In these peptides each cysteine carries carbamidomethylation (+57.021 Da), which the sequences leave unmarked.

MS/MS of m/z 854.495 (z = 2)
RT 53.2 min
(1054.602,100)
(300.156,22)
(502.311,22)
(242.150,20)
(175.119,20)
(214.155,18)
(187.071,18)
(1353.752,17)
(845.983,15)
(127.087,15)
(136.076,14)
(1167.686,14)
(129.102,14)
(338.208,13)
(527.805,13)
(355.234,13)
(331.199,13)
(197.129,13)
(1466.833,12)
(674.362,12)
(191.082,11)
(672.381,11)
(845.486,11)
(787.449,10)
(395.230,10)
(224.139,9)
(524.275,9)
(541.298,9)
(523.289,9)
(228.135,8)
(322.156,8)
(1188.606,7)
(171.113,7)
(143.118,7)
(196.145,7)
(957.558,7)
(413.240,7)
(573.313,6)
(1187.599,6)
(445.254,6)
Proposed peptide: QLLGELPGLIGDKAQR [99%]
Formula: C75H130N22O23; Theoretical neutral mass: 1706.9679 Da; Explained intensity: 75%; Bond coverage: 9 of 15; Measured neutral mass: 1706.975 Da; Order not shown by the fragments: Q1-L2, G4-E5, G8-L9, G11-D12, K13-Q15
Assignments:
1054.602,y_10
300.156,internal-LGE
502.311,y_4
242.150,b_2
175.119,y_1
214.155,a_2
187.071,internal-GE
1353.752,y_13
845.983,parent-NH3²⁺
1167.686,y_11
338.208,b_3-NH3
527.805,y_10²⁺
355.234,b_3
1466.833,y_14
674.362,y_6
845.486,parent-H2O²⁺
787.449,y_7
395.230,b_4-NH3
224.139,b_2-H2O
524.275,b_5-NH3
541.298,b_5
523.289,b_5-H2O
171.113,internal-LG
143.118,internal-LG-CO
957.558,y_9
413.240,internal-LLGE
Probable co-eluting peptide: IEDGAVIGDECLVGEESIVQGNVR, charge 3, m/z 853.42; its peaks: y_4 445.254, y_5 573.313, y_6 672.381, y_11 1187.599

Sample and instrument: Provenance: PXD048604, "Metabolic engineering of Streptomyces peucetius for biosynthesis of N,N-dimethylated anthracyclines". The sample was obtained from Streptomyces peucetius subsp. caesius. Digestion of the proteins employed trypsin. Data were collected with HCD fragmentation on Q Exactive HF.